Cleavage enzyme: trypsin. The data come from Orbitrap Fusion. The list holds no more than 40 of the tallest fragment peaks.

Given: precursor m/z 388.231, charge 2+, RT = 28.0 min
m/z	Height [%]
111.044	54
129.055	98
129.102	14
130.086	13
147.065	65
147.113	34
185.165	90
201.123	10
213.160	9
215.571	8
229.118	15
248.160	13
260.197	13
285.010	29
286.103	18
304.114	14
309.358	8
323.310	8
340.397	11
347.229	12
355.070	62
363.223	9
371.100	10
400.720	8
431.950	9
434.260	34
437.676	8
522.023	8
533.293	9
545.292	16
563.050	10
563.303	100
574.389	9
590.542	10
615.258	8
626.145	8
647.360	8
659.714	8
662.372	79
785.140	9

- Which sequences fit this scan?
  1) IVESSLK, probability 99%

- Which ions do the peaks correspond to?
  y5 563.303, a2 185.165, y6 662.372, y4 434.260, y1 147.113, int(ESS-H2O) 286.103, y5-H2O 545.292, int(VE) 229.118, int(ESS) 304.114, y1-H2O 129.102, y1-NH3 130.086, y2 260.197, y3 347.229, int(SL) 201.123, b2 213.160

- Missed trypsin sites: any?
  None were missed.